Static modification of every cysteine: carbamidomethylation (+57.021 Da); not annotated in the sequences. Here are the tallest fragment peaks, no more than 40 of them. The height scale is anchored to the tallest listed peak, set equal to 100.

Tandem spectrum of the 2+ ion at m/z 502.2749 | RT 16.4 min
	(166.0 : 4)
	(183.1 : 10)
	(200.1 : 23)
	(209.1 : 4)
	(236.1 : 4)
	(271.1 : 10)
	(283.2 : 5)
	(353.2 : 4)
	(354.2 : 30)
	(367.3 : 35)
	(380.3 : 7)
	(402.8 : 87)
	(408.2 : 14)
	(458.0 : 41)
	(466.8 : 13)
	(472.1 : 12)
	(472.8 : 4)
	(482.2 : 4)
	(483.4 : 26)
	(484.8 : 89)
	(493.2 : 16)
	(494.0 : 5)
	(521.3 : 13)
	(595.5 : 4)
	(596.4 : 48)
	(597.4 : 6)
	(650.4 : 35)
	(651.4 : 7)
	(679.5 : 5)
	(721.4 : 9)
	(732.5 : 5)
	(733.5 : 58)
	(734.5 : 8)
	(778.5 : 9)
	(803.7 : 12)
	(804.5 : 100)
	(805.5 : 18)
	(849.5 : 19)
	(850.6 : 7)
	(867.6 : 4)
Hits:
1. AQAHIEAGAK[+8.0142], probability 0.99
Modified residues: a heavy SILAC label on K10
Molecular formula: C36[13C]6H70N12[15N]2O14
Intensity explained: 80%
Cleavages seen: 9 of 9
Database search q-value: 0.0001
Neutral mass: 1002.535 Da
Residues whose order the peaks leave open: none
Annotation: b2-17 at 183.1 | b2 at 200.1 | b3 at 271.1 | y3 at 283.2 | y4 at 354.2 | y7(2+) at 367.3 | a4 at 380.3 | y8(2+) at 402.8 | b4 at 408.2 | y9-18(2+) at 458.0 | y9(2+) at 466.8 | y5 at 483.4 | precursor-18(2+) at 493.2 | b5 at 521.3 | y6 at 596.4 | y6 isotope at 597.4 | b6 at 650.4 | b6 isotope at 651.4 | b7 at 721.4 | y7 at 733.5 | y7 isotope at 734.5 | b8 at 778.5 | y8 at 804.5 | y8 isotope at 805.5 | b9 at 849.5 | b9 isotope at 850.6

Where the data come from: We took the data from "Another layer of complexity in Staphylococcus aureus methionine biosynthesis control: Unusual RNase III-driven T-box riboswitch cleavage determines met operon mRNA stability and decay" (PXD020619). The sample derives from Staphylococcus aureus subsp. aureus str. Newman. Protein digestion was performed with trypsin. Fragment ions were generated by CID. Fragments were measured at unit resolution, so match them within 0.5 m/z.